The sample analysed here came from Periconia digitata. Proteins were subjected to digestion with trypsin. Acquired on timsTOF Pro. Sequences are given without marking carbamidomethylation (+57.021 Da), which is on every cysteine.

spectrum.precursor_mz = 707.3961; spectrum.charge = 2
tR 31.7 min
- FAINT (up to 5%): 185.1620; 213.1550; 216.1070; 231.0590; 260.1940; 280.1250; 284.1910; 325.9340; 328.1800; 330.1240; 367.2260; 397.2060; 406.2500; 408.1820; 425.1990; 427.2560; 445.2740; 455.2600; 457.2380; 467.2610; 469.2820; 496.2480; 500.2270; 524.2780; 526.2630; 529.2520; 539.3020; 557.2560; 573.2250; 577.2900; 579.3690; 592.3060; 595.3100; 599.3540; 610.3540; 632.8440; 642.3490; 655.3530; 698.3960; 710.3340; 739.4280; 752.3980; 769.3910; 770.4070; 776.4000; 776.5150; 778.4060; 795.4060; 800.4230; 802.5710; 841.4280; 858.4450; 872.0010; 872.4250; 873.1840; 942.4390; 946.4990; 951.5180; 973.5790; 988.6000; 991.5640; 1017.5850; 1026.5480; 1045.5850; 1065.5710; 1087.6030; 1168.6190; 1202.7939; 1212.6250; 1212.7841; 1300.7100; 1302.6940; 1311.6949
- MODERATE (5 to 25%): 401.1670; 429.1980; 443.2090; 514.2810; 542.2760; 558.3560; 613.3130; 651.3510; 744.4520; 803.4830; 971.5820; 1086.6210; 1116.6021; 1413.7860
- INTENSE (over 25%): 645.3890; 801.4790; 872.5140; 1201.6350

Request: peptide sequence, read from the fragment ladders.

The precursor m/z of 707.3961 at charge 2+ translates to a neutral mass of 1412.778 Da.

The y ions, taken from the C-terminus, build up from water plus a proton (19.018):
y2 260.1940: +241.1762 = tentatively K + L/I, order unknown
y? 445.2740: +185.0800 = tentatively A + N, or G + Q, order unknown
y? 558.3560: +113.0820 = L/I
y? 645.3890: +87.0330 = S
y? 744.4520: +99.0630 = V
y? 801.4790: +57.0270 = G
y? 872.5140: +71.0350 = A
y? 971.5820: +99.0680 = V
y? 1086.6210: +115.0390 = D
y? 1201.6350: +115.0140 = D
y? 1300.7100: +99.0750 = V
From: last y ion; to: whole peptide (MH+); difference: 113.07 = L/I

Beginning at a proton (1.007), read the b ions from the N-terminus:
b2 213.1550: +212.1477 = tentatively L/I + V, order unknown
b3 328.1800: +115.0250 = D
b4 443.2090: +115.0290 = D
b5 542.2760: +99.0670 = V
b6 613.3130: +71.0370 = A
b8 769.3910: +156.0780 = tentatively G + V, order unknown
b? 1026.5480: +257.1570 = tentatively E + K, or R + T, order unknown

Between the cleavages of b 1026.5480 and y 445.2740, by the precursor mass: 57.03 = G
Between the cleavages of b 1026.5480 and y 260.1940, by the precursor mass: 128.05 = tentatively Q, or A + G, order unknown

What the steps support is LVDDVAGVSLG(128.05 Da)(241.1762 Da); they leave the rest open. Any L could be I.

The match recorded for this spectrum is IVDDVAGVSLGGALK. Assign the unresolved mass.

Gap 128.05 -> GA (128.059)
Gap 241.1762 -> LK (241.179)
Peptide mass: 1412.787 Da (calculated).

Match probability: 0.99
Explained peaks: 185.1620 [a2], 213.1550 [b2], 231.0590 [internal DD], 260.1940 [y2], 328.1800 [b3], 401.1670 [internal DDVA], 425.1990 [b4-H2O], 429.1980 [internal VDDV], 443.2090 [b4], 445.2740 [y5], 514.2810 [a5], 524.2780 [b5-H2O], 542.2760 [b5], 558.3560 [y6], 592.3060 [y13-H2O^2], 595.3100 [b6-H2O], 613.3130 [b6], 642.3490 [y14-NH3^2], 645.3890 [y7], 698.3960 [parent-H2O^2], 744.4520 [y8], 769.3910 [b8], 801.4790 [y9], 872.5140 [y10], 951.5180 [b10-H2O], 971.5820 [y11], 1026.5480 [b11], 1065.5710 [b12-H2O], 1086.6210 [y12], 1201.6350 [y13], 1300.7100 [y14], 1413.7860 [parent]